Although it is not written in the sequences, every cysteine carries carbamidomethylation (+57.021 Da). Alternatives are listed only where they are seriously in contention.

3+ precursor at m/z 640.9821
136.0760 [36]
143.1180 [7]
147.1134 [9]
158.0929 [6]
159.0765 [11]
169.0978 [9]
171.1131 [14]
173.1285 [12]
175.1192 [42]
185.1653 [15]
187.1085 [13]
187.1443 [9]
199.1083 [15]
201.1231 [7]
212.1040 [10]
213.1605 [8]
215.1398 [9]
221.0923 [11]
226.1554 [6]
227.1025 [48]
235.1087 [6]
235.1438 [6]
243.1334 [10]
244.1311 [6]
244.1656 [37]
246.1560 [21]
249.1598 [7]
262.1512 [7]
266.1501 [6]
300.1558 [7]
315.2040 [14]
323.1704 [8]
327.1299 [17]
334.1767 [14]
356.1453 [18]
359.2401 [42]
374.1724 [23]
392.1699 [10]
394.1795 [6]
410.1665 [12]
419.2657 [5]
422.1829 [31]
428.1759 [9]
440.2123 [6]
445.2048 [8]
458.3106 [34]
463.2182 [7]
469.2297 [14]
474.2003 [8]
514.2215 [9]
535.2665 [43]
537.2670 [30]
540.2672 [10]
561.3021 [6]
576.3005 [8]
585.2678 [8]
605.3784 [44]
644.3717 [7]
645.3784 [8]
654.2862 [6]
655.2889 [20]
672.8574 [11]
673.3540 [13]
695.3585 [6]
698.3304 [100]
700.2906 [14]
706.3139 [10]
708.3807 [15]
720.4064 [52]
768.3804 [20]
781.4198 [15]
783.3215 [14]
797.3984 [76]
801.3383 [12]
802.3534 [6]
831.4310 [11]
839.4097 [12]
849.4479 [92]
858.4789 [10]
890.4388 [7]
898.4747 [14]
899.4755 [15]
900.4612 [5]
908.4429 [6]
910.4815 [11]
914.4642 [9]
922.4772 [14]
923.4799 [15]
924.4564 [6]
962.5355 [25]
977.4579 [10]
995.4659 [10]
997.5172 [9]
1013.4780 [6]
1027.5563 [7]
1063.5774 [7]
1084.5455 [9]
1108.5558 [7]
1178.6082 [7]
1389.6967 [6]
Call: GTPEFPNDTIEDFVIAR
Reliability: confident
Not ruled out: none in contention
Elemental formula: C86H129N21O29; Theoretical neutral mass: 1919.9265 Da; Explained intensity: 31%; Cleavages seen: 12 of 16; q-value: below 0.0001; Source protein: Glutamate--tRNA ligase (gltX, Q0RF57); Location: 156-172; Observed mass: 1919.924 Da
Assigned peaks:
158.0929	y1-NH3
159.0765	b2
175.1192	y1
246.1560	y2
327.1299	internal-PND
359.2401	y3
374.1724	internal-PEF
428.1759	internal-PNDT
458.3106	y4
474.2003	internal-FPND
585.2678	internal-PEFPN
605.3784	y5
695.3585	y12^2
700.2906	internal-PEFPND
720.4064	y6
831.4310	y7-H2O
849.4479	y7
962.5355	y8
1063.5774	y9
1178.6082	y10
1389.6967	y12
Probable co-eluting peptide: YGLIEPPAGVDVFM[Oxidation]VAPK (3+), giving y1 147.1134, b2 221.0923, y2 244.1656, y3 315.2040, b3 334.1767, b5 576.3005, b6 673.3540, y6 708.3807, b9 898.4747, y8 922.4772

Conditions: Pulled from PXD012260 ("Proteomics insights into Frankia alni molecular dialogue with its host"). Taxon: Frankia alni ACN14a. Recorded for this sample: strain: ACN14a. Digestion protease: trypsin. Instrument: Q Exactive.